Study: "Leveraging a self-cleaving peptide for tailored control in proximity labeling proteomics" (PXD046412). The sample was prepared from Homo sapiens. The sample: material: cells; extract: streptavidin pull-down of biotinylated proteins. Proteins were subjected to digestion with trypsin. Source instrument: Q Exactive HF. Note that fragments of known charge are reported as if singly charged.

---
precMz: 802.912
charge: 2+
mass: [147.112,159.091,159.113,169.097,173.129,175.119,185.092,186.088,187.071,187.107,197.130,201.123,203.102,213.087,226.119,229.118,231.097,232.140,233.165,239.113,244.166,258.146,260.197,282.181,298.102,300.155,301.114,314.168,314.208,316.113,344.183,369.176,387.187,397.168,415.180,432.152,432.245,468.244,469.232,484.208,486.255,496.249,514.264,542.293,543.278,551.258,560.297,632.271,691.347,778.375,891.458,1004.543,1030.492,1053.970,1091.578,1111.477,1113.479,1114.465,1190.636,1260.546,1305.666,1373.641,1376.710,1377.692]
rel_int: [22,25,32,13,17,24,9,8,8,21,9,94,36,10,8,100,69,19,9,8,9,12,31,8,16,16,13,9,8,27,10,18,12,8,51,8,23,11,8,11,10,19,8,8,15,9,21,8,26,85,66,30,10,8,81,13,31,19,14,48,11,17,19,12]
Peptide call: VEADVSLLSMQGDLK [0.99]
Modified residues: none; Intensity explained: 62%; Backbone bonds with an ion: 12 of 14; From protein: Protein AHNAK2 (AHNAK2, Q8IVF2)
Labelled peaks: 147.112: y1; 159.113: internal VS-CO; 169.097: internal VS-H2O; 186.088: internal QG; 187.071: internal AD; 187.107: internal VS; 201.123: a2; 229.118: b2; 260.197: y2; 298.102: internal EAD-H2O; 300.155: b3; 301.114: internal QGD; 314.208: internal SLL; 316.113: internal EAD; 387.187: a4; 397.168: b4-H2O; 415.180: b4; 432.152: internal MQGD; 432.245: y4; 542.293: y5-H2O; 543.278: y5-NH3; 560.297: y5; 691.347: y6; 778.375: y7; 891.458: y8; 1004.543: y9; 1091.578: y10; 1190.636: y11; 1305.666: y12; 1376.710: y13